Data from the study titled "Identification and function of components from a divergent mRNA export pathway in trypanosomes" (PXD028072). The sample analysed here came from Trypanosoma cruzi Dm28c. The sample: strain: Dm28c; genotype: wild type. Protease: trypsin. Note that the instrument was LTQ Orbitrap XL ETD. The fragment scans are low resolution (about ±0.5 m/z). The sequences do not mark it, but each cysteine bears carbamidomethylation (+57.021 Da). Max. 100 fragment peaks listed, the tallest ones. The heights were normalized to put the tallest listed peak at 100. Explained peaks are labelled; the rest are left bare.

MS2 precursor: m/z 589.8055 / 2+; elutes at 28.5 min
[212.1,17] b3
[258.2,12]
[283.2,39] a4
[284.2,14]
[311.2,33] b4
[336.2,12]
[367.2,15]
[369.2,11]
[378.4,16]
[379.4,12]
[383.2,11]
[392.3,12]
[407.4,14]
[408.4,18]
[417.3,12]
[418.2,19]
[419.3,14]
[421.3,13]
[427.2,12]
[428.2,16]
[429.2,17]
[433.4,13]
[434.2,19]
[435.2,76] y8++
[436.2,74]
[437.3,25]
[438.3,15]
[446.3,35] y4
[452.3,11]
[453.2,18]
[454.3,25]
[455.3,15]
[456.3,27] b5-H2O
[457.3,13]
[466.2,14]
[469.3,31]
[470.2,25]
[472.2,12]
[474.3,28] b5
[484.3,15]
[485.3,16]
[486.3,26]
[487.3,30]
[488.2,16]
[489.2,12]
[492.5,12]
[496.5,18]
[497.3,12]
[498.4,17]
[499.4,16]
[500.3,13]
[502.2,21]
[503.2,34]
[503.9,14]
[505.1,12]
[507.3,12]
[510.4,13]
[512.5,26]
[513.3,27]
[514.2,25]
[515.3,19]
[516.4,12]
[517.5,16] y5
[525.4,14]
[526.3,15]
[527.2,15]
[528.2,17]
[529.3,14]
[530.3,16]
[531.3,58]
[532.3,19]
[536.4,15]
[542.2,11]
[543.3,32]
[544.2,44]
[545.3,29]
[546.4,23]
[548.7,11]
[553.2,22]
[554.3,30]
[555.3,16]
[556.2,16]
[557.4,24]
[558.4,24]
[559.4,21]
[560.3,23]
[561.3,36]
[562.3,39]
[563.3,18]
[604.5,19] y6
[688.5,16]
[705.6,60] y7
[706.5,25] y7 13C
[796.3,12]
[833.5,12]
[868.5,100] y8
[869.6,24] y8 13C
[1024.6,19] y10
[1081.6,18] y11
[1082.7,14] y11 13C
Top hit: PGGVYTSAEVAK
Assignment confidence: near certain
Modifications: none; Chemical formula: C52H83N13O18; Error: -1.2 ppm; Share of listed intensity explained: 25%; Cleavages seen: 8 of 11; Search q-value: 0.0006; Residues the ladder does not order: E9-K12